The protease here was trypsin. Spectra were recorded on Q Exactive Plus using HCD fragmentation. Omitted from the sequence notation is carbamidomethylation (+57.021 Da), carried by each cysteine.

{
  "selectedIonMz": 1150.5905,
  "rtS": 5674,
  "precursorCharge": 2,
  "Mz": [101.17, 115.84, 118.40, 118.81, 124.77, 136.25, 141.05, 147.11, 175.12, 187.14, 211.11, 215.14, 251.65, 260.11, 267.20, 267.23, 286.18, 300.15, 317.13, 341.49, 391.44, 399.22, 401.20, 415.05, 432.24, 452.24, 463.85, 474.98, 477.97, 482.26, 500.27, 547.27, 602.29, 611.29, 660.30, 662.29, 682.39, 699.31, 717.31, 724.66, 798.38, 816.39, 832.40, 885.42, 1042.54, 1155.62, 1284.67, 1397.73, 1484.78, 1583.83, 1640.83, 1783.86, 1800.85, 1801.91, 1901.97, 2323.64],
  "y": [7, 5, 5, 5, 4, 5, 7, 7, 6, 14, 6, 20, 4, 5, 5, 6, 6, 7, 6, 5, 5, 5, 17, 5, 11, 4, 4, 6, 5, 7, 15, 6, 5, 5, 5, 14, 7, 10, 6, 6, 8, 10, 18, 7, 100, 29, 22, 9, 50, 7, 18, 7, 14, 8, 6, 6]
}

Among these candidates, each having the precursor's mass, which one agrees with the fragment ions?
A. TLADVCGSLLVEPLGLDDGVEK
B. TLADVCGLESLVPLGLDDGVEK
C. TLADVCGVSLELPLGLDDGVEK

Option: C; peptide: TLADVCGVSLELPLGLDDGVEK. In terms of matched b and y ions, the counts are 13 for A, 13 for B and 17 for C.

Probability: 99%
Matched peaks: 147.11 -> y1, 432.24 -> y4, 547.27 -> y5, 662.29 -> y6, 832.40 -> y8, 1042.54 -> y10, 1155.62 -> y11, 1284.67 -> y12, 1484.78 -> y14, 1583.83 -> y15, 215.14 -> b2, 286.18 -> b3, 401.20 -> b4, 500.27 -> b5, 660.30 -> b6, 717.31 -> b7, 816.39 -> b8, 1783.86 -> y17-NH3, 482.26 -> b5-H2O, 699.31 -> b7-H2O, 798.38 -> b8-H2O, 885.42 -> b9-H2O, 187.14 -> a2, 260.11 -> internal VC, 300.15 -> internal LAD, 317.13 -> internal VCG, 399.22 -> internal LADV